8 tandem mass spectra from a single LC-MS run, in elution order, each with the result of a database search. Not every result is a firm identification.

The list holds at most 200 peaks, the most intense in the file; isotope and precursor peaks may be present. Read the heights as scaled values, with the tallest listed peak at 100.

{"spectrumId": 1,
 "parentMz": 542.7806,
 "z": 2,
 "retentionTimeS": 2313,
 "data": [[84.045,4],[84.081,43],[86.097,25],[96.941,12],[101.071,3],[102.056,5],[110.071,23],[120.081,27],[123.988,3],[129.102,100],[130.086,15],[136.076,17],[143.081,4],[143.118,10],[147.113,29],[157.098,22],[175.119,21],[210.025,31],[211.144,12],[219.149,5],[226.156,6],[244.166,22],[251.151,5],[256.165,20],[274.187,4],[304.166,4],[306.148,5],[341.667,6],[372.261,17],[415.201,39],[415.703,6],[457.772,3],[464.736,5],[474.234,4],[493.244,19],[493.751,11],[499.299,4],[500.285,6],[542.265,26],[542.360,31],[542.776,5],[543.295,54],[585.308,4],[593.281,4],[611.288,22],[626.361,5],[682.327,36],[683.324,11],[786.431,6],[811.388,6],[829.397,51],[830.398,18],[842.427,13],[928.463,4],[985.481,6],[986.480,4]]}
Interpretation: VGVFAHH[Oxidation]SSK
Match confidence: 0.70
Other contenders: -
Fragment annotation: K-NH3 immonium 84.081, H immonium 110.071, F immonium 120.081, a2 129.102, y1-NH3 130.086, y1 147.113, b2 157.098, b3 256.165, GVF internal 304.166, y5++ 306.148, y6++ 341.667, y7++ 415.201, y7++ M+1 415.703, y8++ 464.736, y4 474.234, y9++ 493.244, y5-H2O 593.281, y5 611.288, y6 682.327, y7-H2O 811.388, y7 829.397, y7 M+1 830.398, y8 928.463, y9 985.481, y9 M+1 986.480

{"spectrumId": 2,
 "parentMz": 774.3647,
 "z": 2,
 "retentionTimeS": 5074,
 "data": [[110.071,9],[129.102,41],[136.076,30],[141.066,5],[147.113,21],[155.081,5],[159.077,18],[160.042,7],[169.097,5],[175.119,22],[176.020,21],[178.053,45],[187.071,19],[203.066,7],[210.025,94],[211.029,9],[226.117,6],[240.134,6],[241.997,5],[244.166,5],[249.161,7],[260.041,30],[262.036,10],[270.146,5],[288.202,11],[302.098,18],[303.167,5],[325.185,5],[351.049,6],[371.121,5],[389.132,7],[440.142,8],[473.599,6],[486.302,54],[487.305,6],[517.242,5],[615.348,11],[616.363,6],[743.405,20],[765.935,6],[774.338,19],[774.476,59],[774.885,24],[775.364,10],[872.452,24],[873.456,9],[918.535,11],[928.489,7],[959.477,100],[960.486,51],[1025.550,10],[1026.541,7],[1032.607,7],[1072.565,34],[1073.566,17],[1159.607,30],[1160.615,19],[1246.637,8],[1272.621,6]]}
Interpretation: N[Deamidated]ADSSLSEQEPTLR
Match confidence: 0.98
Other contenders: -
Fragment annotation: a2 159.077, y1 175.119, b2 187.071, DS internal 203.066, y2 288.202, b3 302.098, b4-H2O 371.121, b4 389.132, y4 486.302, y4 M+1 487.305, y5 615.348, y6 743.405, y7 872.452, y7 M+1 873.456, y8 959.477, y8 M+1 960.486, y9 1072.565, y9 M+1 1073.566, y10 1159.607, y10 M+1 1160.615, y11 1246.637

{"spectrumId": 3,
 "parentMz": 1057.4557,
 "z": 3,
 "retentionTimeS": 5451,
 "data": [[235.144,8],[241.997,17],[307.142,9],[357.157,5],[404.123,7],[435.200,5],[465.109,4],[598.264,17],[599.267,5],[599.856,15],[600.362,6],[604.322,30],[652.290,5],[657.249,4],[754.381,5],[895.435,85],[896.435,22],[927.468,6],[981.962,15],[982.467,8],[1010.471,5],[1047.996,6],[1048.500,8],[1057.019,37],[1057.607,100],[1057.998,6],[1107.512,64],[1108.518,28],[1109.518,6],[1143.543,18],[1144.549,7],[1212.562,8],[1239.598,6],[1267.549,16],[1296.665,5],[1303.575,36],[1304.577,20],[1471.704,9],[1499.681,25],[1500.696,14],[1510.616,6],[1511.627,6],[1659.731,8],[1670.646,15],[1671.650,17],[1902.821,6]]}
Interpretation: VYGQRPPESEC[Carbamidomethyl]PVC[Carbamidomethyl]DQC[Carbamidomethyl]PDPSLYQC[Carbamidomethyl]K selected as M+1
Match confidence: 0.99
Other contenders: -
Fragment annotation: a2 235.144, y2 307.142, C[Carbamidomethyl]PV internal 357.157, C[Carbamidomethyl]DQ internal 404.123, y3 435.200, y4 598.264, y4 M+1 599.267, b5 604.322, b11++ 652.290, y7 895.435, y7 M+1 896.435, b8 927.468, y8 1010.471, y9 1107.512, y9 M+1 1108.518, y9 M+2 1109.518, b10 1143.543, b10 M+1 1144.549, y10 1267.549, b11 1303.575, b11 M+1 1304.577, a13 1471.704, b13 1499.681, b13 M+1 1500.696, y12 1510.616, y12 M+1 1511.627, b14 1659.731, y13 1670.646, y13 M+1 1671.650, b16 1902.821

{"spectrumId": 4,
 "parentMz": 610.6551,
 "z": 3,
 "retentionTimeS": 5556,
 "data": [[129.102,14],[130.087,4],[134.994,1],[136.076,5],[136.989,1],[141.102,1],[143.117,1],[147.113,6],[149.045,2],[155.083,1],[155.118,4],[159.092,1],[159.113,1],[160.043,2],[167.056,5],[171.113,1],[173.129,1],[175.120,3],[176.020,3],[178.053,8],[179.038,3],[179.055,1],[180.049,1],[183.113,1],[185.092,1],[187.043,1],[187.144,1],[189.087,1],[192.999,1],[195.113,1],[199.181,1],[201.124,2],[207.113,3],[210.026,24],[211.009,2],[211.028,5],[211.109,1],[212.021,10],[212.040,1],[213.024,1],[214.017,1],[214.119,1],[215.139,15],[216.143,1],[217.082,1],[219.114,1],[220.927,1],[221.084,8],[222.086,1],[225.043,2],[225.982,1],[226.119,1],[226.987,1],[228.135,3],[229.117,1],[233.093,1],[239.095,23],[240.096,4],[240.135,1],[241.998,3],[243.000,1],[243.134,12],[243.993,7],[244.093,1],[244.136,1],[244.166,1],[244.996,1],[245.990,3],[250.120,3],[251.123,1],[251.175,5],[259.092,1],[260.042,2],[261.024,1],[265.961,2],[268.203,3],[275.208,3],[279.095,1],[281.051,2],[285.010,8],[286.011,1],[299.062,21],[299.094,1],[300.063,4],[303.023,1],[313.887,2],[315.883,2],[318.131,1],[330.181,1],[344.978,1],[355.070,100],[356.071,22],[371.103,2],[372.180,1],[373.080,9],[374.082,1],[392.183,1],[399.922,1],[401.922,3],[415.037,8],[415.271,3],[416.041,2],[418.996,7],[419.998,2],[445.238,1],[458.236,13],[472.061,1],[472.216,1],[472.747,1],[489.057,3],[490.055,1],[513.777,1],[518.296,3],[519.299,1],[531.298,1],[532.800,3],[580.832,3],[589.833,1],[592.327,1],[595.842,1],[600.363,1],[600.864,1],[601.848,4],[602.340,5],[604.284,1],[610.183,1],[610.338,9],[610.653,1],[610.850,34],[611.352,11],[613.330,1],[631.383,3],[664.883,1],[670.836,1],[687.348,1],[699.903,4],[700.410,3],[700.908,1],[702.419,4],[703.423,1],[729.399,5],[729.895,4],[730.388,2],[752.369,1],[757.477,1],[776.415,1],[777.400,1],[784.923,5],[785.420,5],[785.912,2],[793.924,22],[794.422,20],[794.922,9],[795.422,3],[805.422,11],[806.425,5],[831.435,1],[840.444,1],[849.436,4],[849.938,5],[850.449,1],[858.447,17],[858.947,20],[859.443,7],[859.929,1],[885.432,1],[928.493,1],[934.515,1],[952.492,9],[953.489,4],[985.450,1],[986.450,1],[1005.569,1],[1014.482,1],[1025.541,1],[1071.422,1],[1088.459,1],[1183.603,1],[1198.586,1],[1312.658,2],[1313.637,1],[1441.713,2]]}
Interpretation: IEEEEERVLALGGEKK selected as M+1
Match confidence: 0.90
Other contenders: -
Fragment annotation: y1-H2O 129.102, y1-NH3 130.087, y1 147.113, a2 215.139, a2 M+1 216.143, LGG internal 228.135, b2 243.134, GGE internal 244.093, b2 M+1 244.136, y2 275.208, b3 372.180, y5 518.296, y5 M+1 519.299, y11++ 600.363, y11++ M+1 600.864, y6 631.383, y12++ 664.883, y7 702.419, y7 M+1 703.423, y13++ 729.399, y13++ M+1 729.895, y14-H2O++ 784.923, y14-H2O++ M+1 785.420, y14++ 793.924, y14++ M+1 794.422, y14++ M+2 794.922, y14++ M+3 795.422, y15-H2O++ 849.436, y15-NH3++ 849.938, y15++ 858.447, y15++ M+1 858.947, y15++ M+2 859.443, b8 1014.482, b10 1198.586

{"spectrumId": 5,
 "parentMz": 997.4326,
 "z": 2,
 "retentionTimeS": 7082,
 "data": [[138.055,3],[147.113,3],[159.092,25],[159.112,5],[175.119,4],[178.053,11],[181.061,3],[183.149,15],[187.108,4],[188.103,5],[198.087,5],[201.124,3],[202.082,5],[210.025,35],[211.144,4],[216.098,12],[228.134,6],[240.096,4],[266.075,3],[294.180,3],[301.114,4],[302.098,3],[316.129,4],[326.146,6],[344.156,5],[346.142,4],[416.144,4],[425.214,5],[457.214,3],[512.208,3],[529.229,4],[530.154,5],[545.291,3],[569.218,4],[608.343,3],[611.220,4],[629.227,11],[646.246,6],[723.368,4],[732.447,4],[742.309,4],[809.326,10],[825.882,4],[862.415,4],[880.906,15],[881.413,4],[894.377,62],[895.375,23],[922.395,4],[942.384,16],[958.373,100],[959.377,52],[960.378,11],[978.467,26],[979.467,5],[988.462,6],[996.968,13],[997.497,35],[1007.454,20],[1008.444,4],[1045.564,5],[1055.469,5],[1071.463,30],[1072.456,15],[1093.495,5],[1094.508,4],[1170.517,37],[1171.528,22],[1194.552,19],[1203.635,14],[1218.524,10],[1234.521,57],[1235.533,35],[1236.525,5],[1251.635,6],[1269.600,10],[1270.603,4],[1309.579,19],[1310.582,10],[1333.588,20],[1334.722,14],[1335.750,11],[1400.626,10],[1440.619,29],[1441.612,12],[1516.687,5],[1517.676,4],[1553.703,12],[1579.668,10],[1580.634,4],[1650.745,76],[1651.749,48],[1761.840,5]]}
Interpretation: INGEDMVYLPSYEM[Oxidation]C[Carbamidomethyl]R selected as M+1
Match confidence: 0.95
Other contenders: -
Fragment annotation: y1 175.119, b2 228.134, NGE internal 301.114, GED internal 302.098, DMV internal 346.142, NGED internal 416.144, b5 529.229, b7-NH3 742.309, y7-CH4SO 894.377, y7-CH4SO M+1 895.375, b8 922.395, y7 958.373, y7 M+1 959.377, y7 M+2 960.378, y8-CH4SO 1007.454, y8 1071.463, y9-CH4SO 1170.517, y9-CH4SO M+1 1171.528, y9 1234.521, y9 M+1 1235.533, y10-CH4SO 1269.600, y10-CH4SO M+1 1270.603, y10 1333.588, y11-CH4SO 1400.626, y12 1579.668

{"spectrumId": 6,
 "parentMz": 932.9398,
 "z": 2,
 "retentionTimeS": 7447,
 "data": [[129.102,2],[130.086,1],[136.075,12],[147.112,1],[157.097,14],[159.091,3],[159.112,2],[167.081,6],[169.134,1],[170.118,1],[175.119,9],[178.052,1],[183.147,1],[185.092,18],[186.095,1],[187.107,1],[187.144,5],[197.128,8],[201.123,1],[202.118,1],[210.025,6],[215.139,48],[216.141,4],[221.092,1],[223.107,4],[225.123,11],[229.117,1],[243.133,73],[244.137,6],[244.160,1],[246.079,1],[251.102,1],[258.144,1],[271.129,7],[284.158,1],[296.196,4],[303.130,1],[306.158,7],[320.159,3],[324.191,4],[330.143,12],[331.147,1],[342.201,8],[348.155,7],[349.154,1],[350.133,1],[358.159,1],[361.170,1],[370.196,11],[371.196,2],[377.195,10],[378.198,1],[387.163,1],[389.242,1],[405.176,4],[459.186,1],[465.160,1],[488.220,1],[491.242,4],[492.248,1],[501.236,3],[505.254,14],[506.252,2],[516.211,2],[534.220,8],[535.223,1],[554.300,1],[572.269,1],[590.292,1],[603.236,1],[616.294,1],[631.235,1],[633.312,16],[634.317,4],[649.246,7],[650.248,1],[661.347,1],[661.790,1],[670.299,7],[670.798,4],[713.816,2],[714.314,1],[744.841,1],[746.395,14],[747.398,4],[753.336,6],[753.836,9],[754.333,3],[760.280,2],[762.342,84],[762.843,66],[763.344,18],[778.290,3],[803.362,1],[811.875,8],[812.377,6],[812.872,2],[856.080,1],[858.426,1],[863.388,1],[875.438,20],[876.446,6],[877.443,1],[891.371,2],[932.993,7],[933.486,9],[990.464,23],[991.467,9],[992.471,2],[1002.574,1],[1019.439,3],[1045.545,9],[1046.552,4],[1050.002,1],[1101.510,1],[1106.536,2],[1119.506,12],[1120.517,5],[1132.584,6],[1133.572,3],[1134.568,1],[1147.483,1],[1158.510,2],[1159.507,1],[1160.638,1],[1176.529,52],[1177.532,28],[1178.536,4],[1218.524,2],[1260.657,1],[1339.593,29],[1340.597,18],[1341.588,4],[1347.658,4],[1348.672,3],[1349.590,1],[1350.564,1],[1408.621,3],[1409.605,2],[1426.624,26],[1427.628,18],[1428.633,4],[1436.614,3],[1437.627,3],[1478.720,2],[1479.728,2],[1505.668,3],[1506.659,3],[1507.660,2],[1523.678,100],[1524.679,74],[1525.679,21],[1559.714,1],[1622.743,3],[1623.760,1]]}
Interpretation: ELVPSYGEDELQQAMR
Match confidence: 0.99
Other contenders: -
Fragment annotation: Y immonium 136.075, PS-CO internal 157.097, PS-H2O internal 167.081, VP-CO internal 169.134, y1 175.119, PS internal 185.092, PS internal M+1 186.095, VP internal 197.128, a2 215.139, a2 M+1 216.141, YG internal 221.092, SY-CO internal 223.107, b2-H2O 225.123, b2 243.133, b2 M+1 244.137, SY internal 251.102, VPS internal 284.158, y2 306.158, b3-H2O 324.191, PSY-H2O internal 330.143, PSY-H2O internal M+1 331.147, b3 342.201, PSY internal 348.155, YGE internal 350.133, DEL internal 358.159, y3 377.195, y3 M+1 378.198, PSYG internal 405.176, YGED internal 465.160, y4 505.254, PSYGE internal 534.220, PSYGE internal M+1 535.223, y5 633.312, y5 M+1 634.317, PSYGED internal 649.246, PSYGED internal M+1 650.248, y11-NH3++ 661.790, y11++ 670.299, y11++ M+1 670.798, y12++ 713.816, y12++ M+1 714.314, y6 746.395, y6 M+1 747.398, y13-H2O++ 753.336, y13-H2O++ M+1 753.836, y13-H2O++ M+2 754.333, y13++ 762.342, y13++ M+1 762.843, y13++ M+2 763.344, y14-NH3++ 803.362, y14++ 811.875, y14++ M+1 812.377, y14++ M+2 812.872, y7 875.438, y7 M+1 876.446, y7 M+2 877.443, y8 990.464, y8 M+1 991.467, y8 M+2 992.471, y9 1119.506, y9 M+1 1120.517, y10-H2O 1158.510, y10-H2O M+1 1159.507, y10 1176.529, y10 M+1 1177.532, y10 M+2 1178.536, y11 1339.593, y11 M+1 1340.597, y12-H2O 1408.621, y12-NH3 1409.605, y12 1426.624, y12 M+1 1427.628, y12 M+2 1428.633, y13-H2O 1505.668, y13-H2O M+1 1506.659, y13-H2O M+2 1507.660, y13 1523.678, y13 M+1 1524.679, y13 M+2 1525.679, b14 1559.714, y14 1622.743, y14 M+1 1623.760

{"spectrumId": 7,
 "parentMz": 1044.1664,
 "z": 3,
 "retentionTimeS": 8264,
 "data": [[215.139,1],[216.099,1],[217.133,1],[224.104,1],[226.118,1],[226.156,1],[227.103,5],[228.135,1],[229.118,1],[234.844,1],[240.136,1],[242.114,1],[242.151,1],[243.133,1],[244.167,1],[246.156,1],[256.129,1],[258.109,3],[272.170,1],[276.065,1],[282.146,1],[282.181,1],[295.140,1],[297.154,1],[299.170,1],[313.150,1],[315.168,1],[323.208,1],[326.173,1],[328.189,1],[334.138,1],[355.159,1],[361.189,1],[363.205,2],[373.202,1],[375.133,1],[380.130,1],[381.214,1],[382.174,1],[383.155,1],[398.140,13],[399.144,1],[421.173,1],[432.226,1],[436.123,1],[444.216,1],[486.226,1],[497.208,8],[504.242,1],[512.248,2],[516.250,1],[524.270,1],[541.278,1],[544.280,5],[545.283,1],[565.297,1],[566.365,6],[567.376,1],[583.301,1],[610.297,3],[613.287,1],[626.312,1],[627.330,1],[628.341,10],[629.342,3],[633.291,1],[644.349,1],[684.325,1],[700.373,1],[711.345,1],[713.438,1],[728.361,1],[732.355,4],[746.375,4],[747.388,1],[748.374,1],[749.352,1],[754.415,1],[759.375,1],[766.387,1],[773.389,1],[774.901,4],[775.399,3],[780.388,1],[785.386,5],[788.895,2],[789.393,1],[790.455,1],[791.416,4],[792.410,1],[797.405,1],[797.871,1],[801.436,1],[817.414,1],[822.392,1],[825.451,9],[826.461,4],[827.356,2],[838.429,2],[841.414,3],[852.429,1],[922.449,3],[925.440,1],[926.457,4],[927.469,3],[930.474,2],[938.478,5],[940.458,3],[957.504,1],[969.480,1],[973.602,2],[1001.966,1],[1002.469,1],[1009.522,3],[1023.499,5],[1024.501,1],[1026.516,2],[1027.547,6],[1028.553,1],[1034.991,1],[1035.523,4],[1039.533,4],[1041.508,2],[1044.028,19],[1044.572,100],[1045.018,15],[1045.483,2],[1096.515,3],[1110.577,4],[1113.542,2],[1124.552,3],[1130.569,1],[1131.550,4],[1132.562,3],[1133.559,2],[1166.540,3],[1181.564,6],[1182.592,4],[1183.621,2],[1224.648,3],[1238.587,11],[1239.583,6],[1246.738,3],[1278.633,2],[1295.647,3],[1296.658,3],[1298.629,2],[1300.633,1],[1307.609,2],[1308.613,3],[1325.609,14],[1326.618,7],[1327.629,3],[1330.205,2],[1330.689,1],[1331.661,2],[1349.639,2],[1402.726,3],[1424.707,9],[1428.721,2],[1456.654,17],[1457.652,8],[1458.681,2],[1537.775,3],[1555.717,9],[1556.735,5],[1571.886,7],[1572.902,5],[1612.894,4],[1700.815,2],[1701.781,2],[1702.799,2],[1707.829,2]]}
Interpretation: SNPELTFRGEPSYDLQN[Deamidated]AAIEIASDYTK
Match confidence: 0.70
Other contenders: SNPELTFRGEPSYDLQ[Deamidated]NAAIEIASDYTK (0.15)
Fragment annotation under the best match: y5 613.287, y6 684.325, y7-NH3 780.388, y7 797.405, y8 926.457, b18-H2O++ 1001.966, b18-H2O++ M+1 1002.469, y9 1039.533, y10 1110.577, b10-H2O 1113.542, b10 1131.550, b10 M+1 1132.562, b10 M+2 1133.559, y12-H2O 1278.633, y23++ 1295.647, y12 1296.658, b12-NH3 1298.629, y13 1424.707, y14 1537.775

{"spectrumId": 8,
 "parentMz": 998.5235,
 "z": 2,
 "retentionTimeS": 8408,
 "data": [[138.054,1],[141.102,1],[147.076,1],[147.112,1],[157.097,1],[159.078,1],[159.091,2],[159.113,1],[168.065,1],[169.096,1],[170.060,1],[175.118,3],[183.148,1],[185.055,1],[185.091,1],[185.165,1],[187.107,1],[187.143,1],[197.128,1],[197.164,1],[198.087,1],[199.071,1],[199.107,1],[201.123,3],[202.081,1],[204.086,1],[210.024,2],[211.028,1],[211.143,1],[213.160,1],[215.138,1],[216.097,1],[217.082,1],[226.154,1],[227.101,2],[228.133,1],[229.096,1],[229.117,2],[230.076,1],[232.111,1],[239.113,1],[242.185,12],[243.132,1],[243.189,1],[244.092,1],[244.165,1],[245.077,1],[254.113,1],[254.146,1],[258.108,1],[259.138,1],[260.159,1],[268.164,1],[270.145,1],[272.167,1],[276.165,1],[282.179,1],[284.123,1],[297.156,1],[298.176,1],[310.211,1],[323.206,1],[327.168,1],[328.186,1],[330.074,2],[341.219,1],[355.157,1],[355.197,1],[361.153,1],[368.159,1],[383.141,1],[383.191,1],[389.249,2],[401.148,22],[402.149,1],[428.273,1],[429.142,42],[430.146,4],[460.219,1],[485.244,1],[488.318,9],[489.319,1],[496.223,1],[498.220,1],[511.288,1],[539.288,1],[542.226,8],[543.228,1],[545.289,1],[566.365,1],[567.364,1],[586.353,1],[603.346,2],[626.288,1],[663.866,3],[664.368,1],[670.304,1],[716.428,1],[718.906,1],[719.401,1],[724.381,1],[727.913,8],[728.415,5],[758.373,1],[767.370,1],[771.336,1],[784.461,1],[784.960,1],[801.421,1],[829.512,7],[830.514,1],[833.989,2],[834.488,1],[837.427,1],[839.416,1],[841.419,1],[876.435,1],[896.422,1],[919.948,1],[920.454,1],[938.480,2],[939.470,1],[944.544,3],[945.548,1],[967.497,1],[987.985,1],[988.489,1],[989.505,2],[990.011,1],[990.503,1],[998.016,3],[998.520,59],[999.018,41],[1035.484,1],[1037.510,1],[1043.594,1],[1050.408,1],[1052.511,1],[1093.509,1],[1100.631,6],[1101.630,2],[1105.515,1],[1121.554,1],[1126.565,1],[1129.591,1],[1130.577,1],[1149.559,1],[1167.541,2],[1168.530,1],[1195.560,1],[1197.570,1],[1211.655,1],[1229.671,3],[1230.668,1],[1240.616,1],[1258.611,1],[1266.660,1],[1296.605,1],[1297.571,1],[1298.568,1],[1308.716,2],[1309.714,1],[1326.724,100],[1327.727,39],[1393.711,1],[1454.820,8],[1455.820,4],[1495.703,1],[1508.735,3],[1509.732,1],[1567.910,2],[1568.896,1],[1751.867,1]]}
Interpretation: C[Pyro-carbamidomethyl]ADVLKPEGVDLIDVLTR
Match confidence: 0.70
Other contenders: -
Fragment annotation: GV internal 157.097, y1 175.118, VL-CO internal 185.165, LT-CO internal 187.143, LT-H2O internal 197.128, PE-CO internal 199.107, DL-CO internal 201.123, VL internal 213.160, LT internal 215.138, KP internal 226.154, PE internal 227.101, DL internal 229.117, LK internal 242.185, LK internal M+1 243.189, y2-NH3 259.138, y2 276.165, PEG internal 284.123, DVL internal 328.186, b3 330.074, KPE internal 355.197, PEGV internal 383.191, y3 389.249, a4 401.148, a4 M+1 402.149, b4 429.142, b4 M+1 430.146, y4 488.318, y4 M+1 489.319, PEGVD internal 498.220, b5 542.226, b5 M+1 543.228, y5 603.346, y12++ 663.866, y12++ M+1 664.368, y6 716.428, y13-H2O++ 718.906, y13-H2O++ M+1 719.401, y13++ 727.913, y13++ M+1 728.415, b7 767.370, y14++ 784.461, y14++ M+1 784.960, y7 829.512, y7 M+1 830.514, y15++ 833.989, y15++ M+1 834.488, b8 896.422, y8 944.544, y8 M+1 945.548, parent++ 998.520, parent++ M+1 999.018, b10-NH3 1035.484, b10 1052.511, y10 1100.631, y10 M+1 1101.630, b11 1167.541, y11-H2O 1211.655, y11 1229.671, y11 M+1 1230.668, y12-H2O 1308.716, y12-H2O M+1 1309.714, y12 1326.724, y12 M+1 1327.727, b13 1393.711, y13 1454.820, y13 M+1 1455.820, b14 1508.735, b14 M+1 1509.732, y14 1567.910

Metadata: The analysed material came from Drosophila melanogaster. Protease: trypsin. Mass spectrometer used: Q Exactive.